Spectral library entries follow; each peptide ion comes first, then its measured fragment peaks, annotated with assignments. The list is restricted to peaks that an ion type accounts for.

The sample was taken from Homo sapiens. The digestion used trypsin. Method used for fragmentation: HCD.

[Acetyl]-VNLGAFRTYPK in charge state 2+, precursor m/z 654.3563
(114.091 681) a1
(136.075 162) imm Y
(147.113 150) y1
(238.119 124) b2-H2O
(244.165 665) y2
(256.129 979) b2
(645.354 307) parent-H2O^2
(645.846 199) parent-NH3^2
(939.502 999) y8
(1036.558 176) a9
(1052.586 667) y9
(1064.551 434) b9
(1166.625 323) y10
Match confidence: high, 99%